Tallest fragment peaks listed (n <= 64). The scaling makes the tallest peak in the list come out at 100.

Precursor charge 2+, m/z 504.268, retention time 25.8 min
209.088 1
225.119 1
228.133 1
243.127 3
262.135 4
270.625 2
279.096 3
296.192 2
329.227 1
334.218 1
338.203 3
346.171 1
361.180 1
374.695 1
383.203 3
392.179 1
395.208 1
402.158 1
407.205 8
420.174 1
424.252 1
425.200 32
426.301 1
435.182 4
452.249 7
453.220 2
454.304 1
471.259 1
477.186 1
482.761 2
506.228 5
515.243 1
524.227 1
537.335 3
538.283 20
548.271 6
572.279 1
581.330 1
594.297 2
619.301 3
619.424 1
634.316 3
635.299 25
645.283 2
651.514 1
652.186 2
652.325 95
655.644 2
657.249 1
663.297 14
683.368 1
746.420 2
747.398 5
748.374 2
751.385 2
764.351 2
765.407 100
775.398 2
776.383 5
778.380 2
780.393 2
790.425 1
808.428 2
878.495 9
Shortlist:
- ELINIYDK | 0.99
Formula: C46H74N10O15 | Calculated monoisotopic mass: 1006.5335 Da | Intensity explained: 75% | Backbone bonds with an ion: 6 of 7 | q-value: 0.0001 | Organism: Periconia digitata
Annotated peaks:
- y2 +DK, 262.135
- y3 +Y, 425.200
- y4 +I, 538.283
- y5 +N, 652.325
- y6 +I, 765.407
- y6++, 383.203
- y7 +L, 878.495
- y5-H2O, 634.316
- y5-NH3, 635.299
- y6-H2O, 747.398
- y6-NH3, 748.374
- y6-NH3++, 374.695
- b2-H2O, 225.119
- b3-H2O, 338.203
- b4-H2O, 452.249
- internal-IN, 228.133
- internal-YD, 279.096
- internal-IYD, 392.179

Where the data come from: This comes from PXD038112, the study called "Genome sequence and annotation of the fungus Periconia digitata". The analysed material came from Periconia digitata. Sample details: strain: Y3 (CNCM I-4278); material: mycelium. Peptides were produced with trypsin as the protease. Mass spectrometer: timsTOF Pro.